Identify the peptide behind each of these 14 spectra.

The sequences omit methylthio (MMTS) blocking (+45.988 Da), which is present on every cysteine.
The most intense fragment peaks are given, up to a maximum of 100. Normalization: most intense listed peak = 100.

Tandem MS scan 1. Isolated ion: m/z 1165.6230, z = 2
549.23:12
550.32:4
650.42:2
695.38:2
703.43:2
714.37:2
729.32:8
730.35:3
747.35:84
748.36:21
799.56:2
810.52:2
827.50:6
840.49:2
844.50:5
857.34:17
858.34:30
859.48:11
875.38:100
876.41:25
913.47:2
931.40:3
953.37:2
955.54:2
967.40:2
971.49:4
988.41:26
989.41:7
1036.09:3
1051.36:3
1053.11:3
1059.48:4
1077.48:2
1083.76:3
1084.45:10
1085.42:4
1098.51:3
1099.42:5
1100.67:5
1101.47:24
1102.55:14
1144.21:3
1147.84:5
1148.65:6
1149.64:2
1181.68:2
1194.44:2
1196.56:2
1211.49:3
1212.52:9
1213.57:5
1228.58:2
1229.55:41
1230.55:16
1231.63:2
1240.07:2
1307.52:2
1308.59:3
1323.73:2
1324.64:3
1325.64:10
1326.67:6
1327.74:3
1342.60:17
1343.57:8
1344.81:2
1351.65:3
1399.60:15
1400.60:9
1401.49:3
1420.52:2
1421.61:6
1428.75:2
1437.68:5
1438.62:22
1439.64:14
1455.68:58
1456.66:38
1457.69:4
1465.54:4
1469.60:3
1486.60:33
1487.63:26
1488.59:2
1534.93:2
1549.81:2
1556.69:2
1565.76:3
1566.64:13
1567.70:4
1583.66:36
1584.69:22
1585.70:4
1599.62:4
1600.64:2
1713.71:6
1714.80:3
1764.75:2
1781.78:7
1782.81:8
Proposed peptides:
1. LLEFNNISGLQLIQPTPNYR (prob. 99%)
Chemical formula: C106H168N28O31
Mass error: -5.0 ppm
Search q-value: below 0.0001
Taxon: Bemisia tabaci
Fragment matches:
549.23 y(4)
550.32 y(4)+i
714.37 b(6)-17
729.32 y(6)-18
730.35 y(6)-18+i
747.35 y(6)
748.36 y(6)+i
857.34 y(7)-18 or y(15)^2
858.34 y(7)-17
859.48 y(7)-17+i
875.38 y(7)
876.41 y(7)+i
913.47 b(8)-18
931.40 b(8)
988.41 y(8) or b(9)
1084.45 b(10)-17 or y(9)-17
1101.47 y(9) or b(10)
1212.52 b(11)-17 or y(10)-17
1229.55 y(10)
1230.55 y(10)+i
1325.64 b(12)-17 or y(11)-17
1342.60 y(11) or b(12)
1399.60 y(12)
1400.60 y(12)+i
1437.68 b(13)-18
1438.62 b(13)-17
1439.64 b(13)-17+i
1455.68 b(13)
1456.66 b(13)+i
1469.60 y(13)-17
1486.60 y(13)
1487.63 y(13)+i
1565.76 b(14)-18
1583.66 b(14)
1584.69 b(14)+i
1764.75 b(16)-17
1781.78 b(16)
1782.81 b(16)+i

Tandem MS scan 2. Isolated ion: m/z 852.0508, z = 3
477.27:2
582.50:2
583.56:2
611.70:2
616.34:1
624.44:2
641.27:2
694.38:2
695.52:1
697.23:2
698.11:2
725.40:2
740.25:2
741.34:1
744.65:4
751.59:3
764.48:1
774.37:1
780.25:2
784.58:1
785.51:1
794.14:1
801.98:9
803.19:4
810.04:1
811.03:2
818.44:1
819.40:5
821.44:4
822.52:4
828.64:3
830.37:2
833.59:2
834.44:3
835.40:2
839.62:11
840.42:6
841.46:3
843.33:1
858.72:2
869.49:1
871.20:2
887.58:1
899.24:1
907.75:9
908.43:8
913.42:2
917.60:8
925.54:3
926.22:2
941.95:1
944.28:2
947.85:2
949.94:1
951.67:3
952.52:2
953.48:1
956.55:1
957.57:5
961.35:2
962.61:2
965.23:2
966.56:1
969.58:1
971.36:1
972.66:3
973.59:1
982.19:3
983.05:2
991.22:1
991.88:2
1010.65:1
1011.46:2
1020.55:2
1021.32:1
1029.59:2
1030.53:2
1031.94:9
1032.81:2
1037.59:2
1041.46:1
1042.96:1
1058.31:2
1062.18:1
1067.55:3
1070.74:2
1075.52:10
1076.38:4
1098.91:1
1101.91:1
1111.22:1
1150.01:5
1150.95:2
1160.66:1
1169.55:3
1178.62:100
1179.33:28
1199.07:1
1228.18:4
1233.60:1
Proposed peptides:
1. VVGCSCVVITDYGEESPALDHLR (prob. 99%)
Chemical formula: C107H172N28O36S4
Mass error: -2.6 ppm
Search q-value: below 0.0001
Taxon: Bemisia tabaci
Fragment matches:
751.59 y(13)^2
801.98 y(14)^2
821.44 y(7)
907.75 y(16)^2
908.43 y(8)
957.57 y(17)^2
1031.94 y(18)^2
1037.59 y(9)
1075.52 y(19)^2
1150.01 y(20)^2
1178.62 y(21)^2
1228.18 y(22)^2

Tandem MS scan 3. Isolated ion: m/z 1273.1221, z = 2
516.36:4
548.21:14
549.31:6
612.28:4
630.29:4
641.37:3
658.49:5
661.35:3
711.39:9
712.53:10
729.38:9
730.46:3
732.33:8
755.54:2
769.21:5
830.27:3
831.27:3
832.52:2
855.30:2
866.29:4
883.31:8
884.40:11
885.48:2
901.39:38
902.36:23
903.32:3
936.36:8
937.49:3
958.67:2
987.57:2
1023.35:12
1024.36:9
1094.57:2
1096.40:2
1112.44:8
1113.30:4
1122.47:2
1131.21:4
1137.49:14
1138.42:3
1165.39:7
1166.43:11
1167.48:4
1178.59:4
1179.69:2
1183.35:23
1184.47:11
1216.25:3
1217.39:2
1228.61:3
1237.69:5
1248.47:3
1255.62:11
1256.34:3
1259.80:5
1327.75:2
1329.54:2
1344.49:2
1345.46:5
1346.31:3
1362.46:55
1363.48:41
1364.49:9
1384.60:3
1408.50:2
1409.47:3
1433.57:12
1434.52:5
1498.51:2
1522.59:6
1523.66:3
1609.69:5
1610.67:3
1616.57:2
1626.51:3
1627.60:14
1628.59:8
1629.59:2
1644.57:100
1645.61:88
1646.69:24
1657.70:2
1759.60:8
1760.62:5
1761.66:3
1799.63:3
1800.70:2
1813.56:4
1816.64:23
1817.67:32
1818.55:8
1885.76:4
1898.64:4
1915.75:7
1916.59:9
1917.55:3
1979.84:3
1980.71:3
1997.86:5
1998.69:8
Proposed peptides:
1. APVNTFVGDPNAPQNSGFAITGENK (prob. 99%)
Chemical formula: C111H169N31O38
Mass error: +2.0 ppm
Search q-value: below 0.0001
Taxon: Bemisia tabaci
Fragment matches:
548.21 y(5)
549.31 y(5)+i
612.28 b(6)-18
630.29 b(6)
661.35 y(6)
711.39 b(7)-18
729.38 b(7)
730.46 b(7)+i
732.33 y(7)
769.21 b(8)-17
883.31 b(9)-18
884.40 b(9)-17
885.48 b(9)-17+i
901.39 b(9)
902.36 b(9)+i
936.36 y(9)
937.49 y(9)+i
1023.35 y(10)
1024.36 y(10)+i
1094.57 b(11)-18
1112.44 b(11)
1113.30 b(11)+i
1137.49 y(11)
1138.42 y(11)+i
1165.39 b(12)-18
1166.43 b(12)-17
1167.48 b(12)-17+i
1183.35 b(12)
1184.47 b(12)+i
1248.47 y(12)-17
1344.49 y(13)-18
1345.46 y(13)-17
1346.31 y(13)-17+i
1362.46 y(13)
1363.48 y(13)+i
1408.50 b(14)
1433.57 y(14)
1434.52 y(14)+i
1522.59 b(15)
1523.66 b(15)+i
1609.69 b(16)
1610.67 b(16)+i
1627.60 y(16)-17
1628.59 y(16)-17+i
1644.57 y(16)
1645.61 y(16)+i
1759.60 y(17)
1760.62 y(17)+i
1799.63 y(18)-17
1800.70 y(18)-17+i
1813.56 b(18)
1816.64 y(18)
1817.67 y(18)+i
1915.75 y(19)
1916.59 y(19)+i
1979.84 b(20)-18
1997.86 b(20)

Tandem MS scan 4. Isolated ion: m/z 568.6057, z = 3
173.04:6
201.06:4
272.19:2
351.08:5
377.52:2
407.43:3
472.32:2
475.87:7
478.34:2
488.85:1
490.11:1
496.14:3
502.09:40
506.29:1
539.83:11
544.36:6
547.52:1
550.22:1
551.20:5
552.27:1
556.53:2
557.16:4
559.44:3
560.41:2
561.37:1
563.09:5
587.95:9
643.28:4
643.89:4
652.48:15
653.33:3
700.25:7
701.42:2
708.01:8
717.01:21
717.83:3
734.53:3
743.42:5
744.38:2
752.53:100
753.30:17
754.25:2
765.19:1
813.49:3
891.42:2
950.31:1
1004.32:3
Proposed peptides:
1. SLAEESHHIHGEAMR (prob. 90%)
Chemical formula: C70H110N24O24S
Mass error: +6.3 ppm
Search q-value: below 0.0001
Taxon: Bemisia tabaci
Fragment matches:
173.04 a(2)
201.06 b(2)
377.52 b(7)^2
407.43 y(7)^2
475.87 y(8)^2
502.09 y(13)^3
539.83 y(14)^3
544.36 y(9)^2
563.09 y(5)
587.95 y(10)^2
643.28 y(11)-18^2
652.48 y(11)^2
700.25 y(6)
701.42 y(6)+i
717.01 y(12)^2
743.42 y(13)-18^2
752.53 y(13)^2
813.49 y(7)
891.42 b(8)
1004.32 b(9)

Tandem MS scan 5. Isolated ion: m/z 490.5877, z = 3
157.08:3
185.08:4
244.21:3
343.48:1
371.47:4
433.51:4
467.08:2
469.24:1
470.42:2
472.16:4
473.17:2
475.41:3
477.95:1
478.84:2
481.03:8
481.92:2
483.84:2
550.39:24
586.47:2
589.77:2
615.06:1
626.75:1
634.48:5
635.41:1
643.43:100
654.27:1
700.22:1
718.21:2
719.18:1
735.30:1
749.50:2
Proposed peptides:
1. AIGEPINHATAYGR (prob. 90%)
Chemical formula: C64H100N20O20
Mass error: -0.7 ppm
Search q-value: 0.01
Taxon: Bemisia tabaci
Fragment matches:
185.08 b(2)
550.39 y(10)^2
634.48 y(12)-18^2
643.43 y(12)^2

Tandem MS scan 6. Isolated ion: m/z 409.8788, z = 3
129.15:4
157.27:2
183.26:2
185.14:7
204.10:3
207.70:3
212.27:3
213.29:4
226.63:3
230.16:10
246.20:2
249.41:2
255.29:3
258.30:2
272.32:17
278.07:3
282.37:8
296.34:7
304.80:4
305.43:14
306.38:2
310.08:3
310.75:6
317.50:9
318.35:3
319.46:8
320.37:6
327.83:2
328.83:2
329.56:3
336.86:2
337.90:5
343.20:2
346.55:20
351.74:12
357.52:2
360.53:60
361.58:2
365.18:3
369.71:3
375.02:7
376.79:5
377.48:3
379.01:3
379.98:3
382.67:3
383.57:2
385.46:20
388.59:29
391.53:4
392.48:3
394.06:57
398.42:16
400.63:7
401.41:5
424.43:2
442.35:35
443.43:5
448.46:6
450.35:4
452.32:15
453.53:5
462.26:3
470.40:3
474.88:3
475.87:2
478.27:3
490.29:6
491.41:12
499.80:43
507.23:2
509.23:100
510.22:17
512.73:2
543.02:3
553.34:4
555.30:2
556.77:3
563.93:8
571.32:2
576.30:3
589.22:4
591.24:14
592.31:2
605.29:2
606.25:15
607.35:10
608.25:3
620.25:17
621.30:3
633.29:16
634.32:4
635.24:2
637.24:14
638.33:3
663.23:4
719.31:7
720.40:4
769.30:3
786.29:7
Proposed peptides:
1. TKVICQGFTGK (prob. 99%)
Chemical formula: C53H90N14O15S2
Mass error: -0.5 ppm
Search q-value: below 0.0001
Fragment matches:
204.10 y(2)
230.16 b(2)
305.43 y(3)
319.46 y(6)^2
360.53 b(6)^2
388.59 b(7)^2
394.06 y(7)^2
442.35 b(4)
443.43 b(4)+i
452.32 y(4)
499.80 y(9)^2
509.23 y(5)
510.22 y(5)+i
563.93 y(10)^2
591.24 b(5)
592.31 b(5)+i
637.24 y(6)
638.33 y(6)+i
719.31 b(6)
720.40 b(6)+i
786.29 y(7)

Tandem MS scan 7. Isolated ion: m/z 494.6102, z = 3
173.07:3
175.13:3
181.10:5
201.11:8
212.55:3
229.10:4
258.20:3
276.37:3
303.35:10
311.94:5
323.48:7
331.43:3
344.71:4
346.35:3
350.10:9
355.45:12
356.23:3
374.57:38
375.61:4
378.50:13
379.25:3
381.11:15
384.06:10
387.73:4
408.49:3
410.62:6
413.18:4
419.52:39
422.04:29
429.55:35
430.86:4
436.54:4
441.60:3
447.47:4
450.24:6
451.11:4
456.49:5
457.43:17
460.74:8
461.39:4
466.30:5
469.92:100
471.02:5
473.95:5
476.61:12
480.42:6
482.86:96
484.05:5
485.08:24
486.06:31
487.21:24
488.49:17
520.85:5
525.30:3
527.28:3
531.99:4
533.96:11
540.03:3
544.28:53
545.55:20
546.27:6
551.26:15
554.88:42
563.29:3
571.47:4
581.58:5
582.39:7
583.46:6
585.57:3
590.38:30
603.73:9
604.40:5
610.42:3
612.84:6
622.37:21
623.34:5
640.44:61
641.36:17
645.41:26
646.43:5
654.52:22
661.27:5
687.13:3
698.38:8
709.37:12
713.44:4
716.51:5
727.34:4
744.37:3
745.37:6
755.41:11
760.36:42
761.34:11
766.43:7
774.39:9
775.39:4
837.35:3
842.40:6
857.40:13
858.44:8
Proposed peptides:
1. TRPPVASGATGLAQR (prob. 99%)
Chemical formula: C62H108N22O20
Mass error: -1.5 ppm
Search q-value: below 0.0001
Taxon: Bemisia tabaci
Fragment matches:
175.13 y(1)
258.20 b(2)
303.35 y(2)
355.45 b(7)^2
384.06 b(8)^2
419.52 b(9)^2
457.43 y(10)-18^2
460.74 b(10)-18^2
469.92 b(10)^2
544.28 y(5)
551.26 b(5)
554.88 b(12)^2
590.38 b(13)^2
622.37 b(6)
623.34 b(6)+i
645.41 y(6)
646.43 y(6)+i
654.52 b(14)^2
709.37 b(7)
716.51 y(7)
766.43 b(8)
837.35 b(9)

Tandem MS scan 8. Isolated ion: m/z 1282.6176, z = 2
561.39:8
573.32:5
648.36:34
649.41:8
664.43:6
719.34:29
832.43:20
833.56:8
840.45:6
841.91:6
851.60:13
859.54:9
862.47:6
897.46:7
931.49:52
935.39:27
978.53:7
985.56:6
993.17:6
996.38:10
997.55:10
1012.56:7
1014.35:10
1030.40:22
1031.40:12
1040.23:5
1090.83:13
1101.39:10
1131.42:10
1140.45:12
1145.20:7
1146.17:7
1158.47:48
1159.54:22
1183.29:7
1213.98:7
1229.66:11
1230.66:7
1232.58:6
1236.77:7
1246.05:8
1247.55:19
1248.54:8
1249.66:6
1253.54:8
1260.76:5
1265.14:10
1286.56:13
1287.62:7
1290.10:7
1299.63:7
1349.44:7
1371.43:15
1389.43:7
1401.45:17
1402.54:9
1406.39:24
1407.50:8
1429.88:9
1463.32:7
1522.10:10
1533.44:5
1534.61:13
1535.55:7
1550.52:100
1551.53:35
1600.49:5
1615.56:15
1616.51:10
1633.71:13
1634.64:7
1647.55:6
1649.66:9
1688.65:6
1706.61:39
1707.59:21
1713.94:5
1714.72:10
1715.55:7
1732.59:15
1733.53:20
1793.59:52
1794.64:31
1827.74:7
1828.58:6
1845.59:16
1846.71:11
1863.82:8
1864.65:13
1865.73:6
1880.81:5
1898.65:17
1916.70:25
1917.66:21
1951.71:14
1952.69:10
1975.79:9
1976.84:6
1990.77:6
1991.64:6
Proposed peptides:
1. NGLVTAGSASGVCDGAGAVVLASEDAVK (prob. 99%)
Chemical formula: C105H178N30O40S2
Mass error: -2.0 ppm
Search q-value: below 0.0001
Taxon: Bemisia tabaci
Fragment matches:
648.36 y(6)
649.41 y(6)+i
931.49 y(9)
996.38 b(12)-18
1014.35 b(12)
1030.40 y(10)
1031.40 y(10)+i
1040.23 y(23)^2
1090.83 y(24)^2
1101.39 y(11)
1131.42 y(25)-18^2
1140.45 y(12)-18 or y(25)^2
1145.20 b(13)-18
1158.47 y(12)
1159.54 y(12)+i
1286.56 y(14)
1287.62 y(14)+i
1389.43 b(16)-17
1401.45 y(15)
1402.54 y(15)+i
1406.39 b(16)
1407.50 b(16)+i
1463.32 b(17)
1533.44 y(16)-17
1534.61 b(18)
1535.55 b(18)+i
1550.52 y(16)
1551.53 y(16)+i
1615.56 b(19)-18
1649.66 y(17)
1688.65 y(18)-18
1706.61 y(18)
1707.59 y(18)+i
1732.59 b(20)
1793.59 y(19)
1794.64 y(19)+i
1827.74 b(21)-18
1845.59 b(21)
1864.65 y(20)
1865.73 y(20)+i
1898.65 b(22)-18
1916.70 b(22)
1917.66 b(22)+i
1951.71 y(21)
1952.69 y(21)+i
1975.79 a(23)
1990.77 y(22)-18

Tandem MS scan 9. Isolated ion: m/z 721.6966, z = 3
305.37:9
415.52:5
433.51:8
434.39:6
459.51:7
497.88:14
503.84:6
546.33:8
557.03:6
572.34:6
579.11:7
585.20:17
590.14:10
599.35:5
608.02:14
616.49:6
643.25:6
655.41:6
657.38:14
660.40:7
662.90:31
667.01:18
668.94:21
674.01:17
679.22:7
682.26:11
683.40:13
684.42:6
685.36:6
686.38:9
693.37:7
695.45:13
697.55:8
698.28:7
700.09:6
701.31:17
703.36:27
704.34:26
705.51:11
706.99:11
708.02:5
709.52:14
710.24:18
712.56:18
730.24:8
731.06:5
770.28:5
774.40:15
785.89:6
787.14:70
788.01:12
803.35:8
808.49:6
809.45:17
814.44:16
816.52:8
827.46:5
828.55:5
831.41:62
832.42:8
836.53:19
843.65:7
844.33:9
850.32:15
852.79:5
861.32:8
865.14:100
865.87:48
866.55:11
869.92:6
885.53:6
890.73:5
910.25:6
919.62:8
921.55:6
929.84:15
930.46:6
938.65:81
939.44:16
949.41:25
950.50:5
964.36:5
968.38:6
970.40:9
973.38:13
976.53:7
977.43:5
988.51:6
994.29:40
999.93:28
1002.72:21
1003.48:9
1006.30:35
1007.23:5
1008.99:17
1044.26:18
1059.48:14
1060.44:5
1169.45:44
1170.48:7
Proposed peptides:
1. TPFLPFFVGYYGNNIQSAK (prob. 90%)
Chemical formula: C105H147N23O27
Mass error: -7.3 ppm
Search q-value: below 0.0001
Fragment matches:
497.88 y(9)^2
546.33 y(5)
585.20 b(10)^2
608.02 y(11)^2
643.25 y(6)-17
657.38 y(12)^2
660.40 y(6)
667.01 b(11)^2
695.45 b(12)^2
703.36 b(6)
774.40 y(7)
809.45 b(14)^2
831.41 y(8)
850.32 b(7)
852.79 y(15)^2
865.87 b(15)^2
929.84 b(16)^2
949.41 b(8)
950.50 b(8)+i
973.38 b(17)^2
994.29 y(9)
999.93 b(18)-18^2
1006.30 b(9)
1007.23 b(9)+i
1008.99 b(18)^2
1169.45 b(10)
1170.48 b(10)+i

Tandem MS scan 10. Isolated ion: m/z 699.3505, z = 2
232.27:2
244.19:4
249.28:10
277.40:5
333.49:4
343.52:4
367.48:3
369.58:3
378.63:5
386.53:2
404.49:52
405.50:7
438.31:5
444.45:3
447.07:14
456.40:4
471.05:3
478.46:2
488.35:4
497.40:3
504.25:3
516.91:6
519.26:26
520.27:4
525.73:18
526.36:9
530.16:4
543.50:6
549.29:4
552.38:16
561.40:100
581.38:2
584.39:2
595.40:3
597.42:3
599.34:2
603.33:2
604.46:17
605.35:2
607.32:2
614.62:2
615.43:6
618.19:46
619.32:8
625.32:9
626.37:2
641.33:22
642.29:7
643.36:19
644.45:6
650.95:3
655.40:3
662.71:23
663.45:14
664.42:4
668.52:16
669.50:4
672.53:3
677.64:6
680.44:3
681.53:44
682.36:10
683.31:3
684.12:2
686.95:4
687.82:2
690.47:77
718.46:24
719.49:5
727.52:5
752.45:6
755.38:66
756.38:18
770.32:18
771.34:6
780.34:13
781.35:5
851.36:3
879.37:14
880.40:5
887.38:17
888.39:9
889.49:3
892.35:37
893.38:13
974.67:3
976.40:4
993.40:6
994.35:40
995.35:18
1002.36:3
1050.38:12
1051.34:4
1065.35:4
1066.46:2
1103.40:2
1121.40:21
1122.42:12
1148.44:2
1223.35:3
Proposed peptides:
1. YIAGTHHVDATGR (prob. 99%)
Chemical formula: C60H92N20O19
Mass error: +1.2 ppm
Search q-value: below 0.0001
Taxon: Bemisia tabaci
Fragment matches:
249.28 a(2)
404.49 y(4)
405.50 y(4)+i
447.07 y(8)^2
519.26 y(5)
520.27 y(5)+i
525.73 y(10)^2
552.38 y(11)-18^2
561.40 y(11)^2
618.19 y(6)
619.32 y(6)+i
625.32 b(6)-18
626.37 b(6)-18+i
643.36 b(6)
644.45 b(6)+i
690.47 parent-18^2
755.38 y(7)
756.38 y(7)+i
780.34 b(7)
781.35 b(7)+i
879.37 b(8)
880.40 b(8)+i
892.35 y(8)
893.38 y(8)+i
993.40 y(9)
994.35 b(9)
995.35 b(9)+i
1050.38 y(10)
1051.34 y(10)+i
1065.35 b(10)
1066.46 b(10)+i
1103.40 y(11)-18
1121.40 y(11)
1122.42 y(11)+i
1148.44 b(11)-18

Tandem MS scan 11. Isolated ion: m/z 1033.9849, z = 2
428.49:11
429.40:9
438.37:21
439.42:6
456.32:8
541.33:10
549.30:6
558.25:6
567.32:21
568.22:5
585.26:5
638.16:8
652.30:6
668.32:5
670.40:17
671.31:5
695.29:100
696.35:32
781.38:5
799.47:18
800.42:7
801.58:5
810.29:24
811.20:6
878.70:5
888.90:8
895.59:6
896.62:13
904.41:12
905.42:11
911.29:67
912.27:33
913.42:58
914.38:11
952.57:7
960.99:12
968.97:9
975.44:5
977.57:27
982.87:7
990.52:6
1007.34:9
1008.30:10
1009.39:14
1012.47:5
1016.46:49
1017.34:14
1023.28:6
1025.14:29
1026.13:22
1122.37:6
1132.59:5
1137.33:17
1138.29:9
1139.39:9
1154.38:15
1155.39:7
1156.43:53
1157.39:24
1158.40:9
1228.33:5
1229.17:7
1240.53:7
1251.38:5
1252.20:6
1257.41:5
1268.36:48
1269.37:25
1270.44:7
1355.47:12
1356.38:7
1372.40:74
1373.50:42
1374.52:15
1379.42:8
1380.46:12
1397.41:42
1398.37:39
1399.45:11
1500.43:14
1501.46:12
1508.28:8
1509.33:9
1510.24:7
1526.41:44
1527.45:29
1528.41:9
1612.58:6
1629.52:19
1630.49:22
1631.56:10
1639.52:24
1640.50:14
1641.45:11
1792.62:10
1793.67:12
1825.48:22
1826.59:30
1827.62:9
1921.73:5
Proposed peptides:
1. IKWLEENQDTDGAEYQK (prob. 99%)
Chemical formula: C90H135N23O33
Mass error: -1.9 ppm
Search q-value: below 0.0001
Fragment matches:
456.32 y(8)^2
541.33 b(4)
567.32 y(4)
568.22 y(4)+i
638.16 y(5)
652.30 b(5)-18
670.40 b(5)
671.31 b(5)+i
695.29 y(6)
696.35 y(6)+i
781.38 b(6)-18
799.47 b(6)
800.42 b(6)+i
810.29 y(7)
811.20 y(7)+i
904.41 y(15)-18^2
911.29 y(8)
912.27 y(8)+i
913.42 b(7) or y(15)^2
960.99 b(16)^2
977.57 y(16)^2
1008.30 y(9)-18
1023.28 b(8)-18
1025.14 parent-18^2
1137.33 y(10)-17
1138.29 y(10)-17+i
1154.38 y(10)
1155.39 y(10)+i
1156.43 b(9)
1157.39 b(9)+i
1240.53 b(10)-17
1251.38 y(11)-17
1257.41 b(10)
1268.36 y(11)
1269.37 y(11)+i
1355.47 b(11)-17
1356.38 b(11)-17+i
1372.40 b(11)
1373.50 b(11)+i
1379.42 y(12)-18
1380.46 y(12)-17
1397.41 y(12)
1398.37 y(12)+i
1500.43 b(13)
1501.46 b(13)+i
1526.41 y(13)
1527.45 y(13)+i
1612.58 b(14)-17
1629.52 b(14)
1630.49 b(14)+i
1639.52 y(14)
1640.50 y(14)+i
1792.62 b(15)
1793.67 b(15)+i
1825.48 y(15)
1826.59 y(15)+i

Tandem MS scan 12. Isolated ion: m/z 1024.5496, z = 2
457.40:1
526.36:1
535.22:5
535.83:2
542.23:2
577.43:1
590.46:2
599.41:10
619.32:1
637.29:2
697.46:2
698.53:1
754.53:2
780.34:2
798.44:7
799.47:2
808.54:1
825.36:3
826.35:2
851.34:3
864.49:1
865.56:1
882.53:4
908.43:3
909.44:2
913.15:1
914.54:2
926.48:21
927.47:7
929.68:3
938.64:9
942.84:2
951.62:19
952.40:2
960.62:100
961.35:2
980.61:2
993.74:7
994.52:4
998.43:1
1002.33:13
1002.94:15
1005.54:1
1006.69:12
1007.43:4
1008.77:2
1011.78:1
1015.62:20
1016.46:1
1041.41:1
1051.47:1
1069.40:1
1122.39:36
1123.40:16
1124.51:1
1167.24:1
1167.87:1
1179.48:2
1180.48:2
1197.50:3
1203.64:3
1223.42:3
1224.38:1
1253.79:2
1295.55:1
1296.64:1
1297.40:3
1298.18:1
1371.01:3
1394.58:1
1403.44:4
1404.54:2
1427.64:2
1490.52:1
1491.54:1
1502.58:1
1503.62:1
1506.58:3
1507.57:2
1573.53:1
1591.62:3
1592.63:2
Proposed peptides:
1. AFTGFIVDRDTPGLTPGRK (prob. 99%)
Chemical formula: C92H146N26O27
Mass error: -0.2 ppm
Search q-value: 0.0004
Taxon: Bemisia tabaci
Fragment matches:
599.41 y(11)^2
825.36 y(8)
826.35 y(8)+i
851.34 b(8)
908.43 y(9)-18
926.48 y(9)
927.47 y(9)+i
951.62 b(18)^2
1007.43 b(9)
1015.62 parent-18^2
1122.39 b(10)
1123.40 b(10)+i
1179.48 y(11)-18
1197.50 y(11)
1223.42 b(11)
1224.38 b(11)+i
1506.58 y(14)-18
1507.57 y(14)-18+i
1591.62 b(15)
1592.63 b(15)+i

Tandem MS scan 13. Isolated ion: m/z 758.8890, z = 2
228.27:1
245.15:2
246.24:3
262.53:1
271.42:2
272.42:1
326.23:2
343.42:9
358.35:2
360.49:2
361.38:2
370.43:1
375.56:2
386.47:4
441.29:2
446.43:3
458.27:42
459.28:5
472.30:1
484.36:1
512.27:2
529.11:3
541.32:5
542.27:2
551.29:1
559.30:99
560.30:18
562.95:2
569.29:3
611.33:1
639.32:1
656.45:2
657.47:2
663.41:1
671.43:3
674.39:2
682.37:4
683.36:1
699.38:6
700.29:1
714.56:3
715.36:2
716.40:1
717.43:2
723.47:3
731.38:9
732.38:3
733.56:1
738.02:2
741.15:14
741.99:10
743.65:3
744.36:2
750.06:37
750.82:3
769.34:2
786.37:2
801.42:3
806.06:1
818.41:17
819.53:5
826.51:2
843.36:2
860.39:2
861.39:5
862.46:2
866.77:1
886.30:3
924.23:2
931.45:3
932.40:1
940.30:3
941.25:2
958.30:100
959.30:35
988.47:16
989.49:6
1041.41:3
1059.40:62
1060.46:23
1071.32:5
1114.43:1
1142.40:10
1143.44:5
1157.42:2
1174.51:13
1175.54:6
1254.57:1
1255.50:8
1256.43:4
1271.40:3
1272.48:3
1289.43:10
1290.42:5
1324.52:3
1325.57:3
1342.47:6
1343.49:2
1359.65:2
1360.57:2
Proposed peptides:
1. ARDDAGLSGDIAISR (prob. 99%)
Chemical formula: C61H105N21O24
Mass error: -0.5 ppm
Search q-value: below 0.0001
Taxon: Bemisia tabaci
Fragment matches:
326.23 b(3)-17
343.42 b(3)
458.27 b(4)
459.28 b(4)+i
529.11 b(5)
541.32 y(5)-18
559.30 y(5)
560.30 y(5)+i
569.29 b(6)-17
674.39 y(6)
682.37 b(7)-17
683.36 b(7)-17+i
699.38 b(7)
700.29 b(7)+i
723.47 y(14)^2
731.38 y(7)
732.38 y(7)+i
750.06 parent-18^2
786.37 b(8)
801.42 y(8)-17
818.41 y(8)
819.53 y(8)+i
931.45 y(9)
932.40 y(9)+i
940.30 b(10)-18
958.30 b(10)
959.30 b(10)+i
988.47 y(10)
989.49 y(10)+i
1041.41 y(11)-18
1059.40 y(11)
1060.46 y(11)+i
1071.32 b(11)
1142.40 b(12)
1143.44 b(12)+i
1174.51 y(12)
1175.54 y(12)+i
1255.50 b(13)
1256.43 b(13)+i
1271.40 y(13)-18
1289.43 y(13)
1290.42 y(13)+i
1324.52 b(14)-18
1325.57 b(14)-17
1342.47 b(14)
1343.49 b(14)+i

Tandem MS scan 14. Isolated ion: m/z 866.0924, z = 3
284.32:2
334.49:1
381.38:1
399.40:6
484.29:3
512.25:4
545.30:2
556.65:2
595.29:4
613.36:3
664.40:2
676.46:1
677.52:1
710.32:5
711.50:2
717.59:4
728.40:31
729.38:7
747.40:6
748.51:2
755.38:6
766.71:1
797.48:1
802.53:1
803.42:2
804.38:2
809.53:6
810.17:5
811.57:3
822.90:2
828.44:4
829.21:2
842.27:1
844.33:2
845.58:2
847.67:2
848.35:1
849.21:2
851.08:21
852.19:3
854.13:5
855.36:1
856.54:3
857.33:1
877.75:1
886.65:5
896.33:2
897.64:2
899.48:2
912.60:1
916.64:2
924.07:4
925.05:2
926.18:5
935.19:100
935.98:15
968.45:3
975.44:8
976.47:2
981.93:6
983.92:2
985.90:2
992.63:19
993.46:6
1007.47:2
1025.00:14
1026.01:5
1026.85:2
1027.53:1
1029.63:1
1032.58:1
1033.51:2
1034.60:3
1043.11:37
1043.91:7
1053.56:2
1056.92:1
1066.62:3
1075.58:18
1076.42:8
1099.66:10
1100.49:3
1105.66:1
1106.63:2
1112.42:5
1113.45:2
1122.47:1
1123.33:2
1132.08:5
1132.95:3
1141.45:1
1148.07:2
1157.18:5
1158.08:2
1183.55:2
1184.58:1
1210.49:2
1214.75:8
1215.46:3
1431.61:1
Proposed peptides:
1. LGYLTSDEFDKWVRPEDMLGPK (prob. 99%)
Chemical formula: C118H178N28O36S
Mass error: -4.8 ppm
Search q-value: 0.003
Taxon: Bemisia tabaci
Fragment matches:
728.40 y(12)^2 or b(12)^2
924.07 y(15)^2
1025.00 y(17)^2
1075.58 y(18)^2
1132.08 y(19)^2

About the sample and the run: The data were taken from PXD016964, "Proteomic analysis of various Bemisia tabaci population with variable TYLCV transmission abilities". Biological source: Bemisia tabaci. Whole-body proteomes of nine laboratory-reared whitefly populations from two cryptic species (MEAM1 and MED) differing in their ability to transmit Tomato yellow leaf curl virus were compared. The aim was to find insect and bacterial symbiont proteins associated with efficient virus transmission, with three biological and three technical replicates per population. Sample details: material: whole adult insects; medium: cotton seedlings. Digested with trypsin. MS used: LTQ Orbitrap Velos. Expect fragment mass errors of up to 0.5 m/z.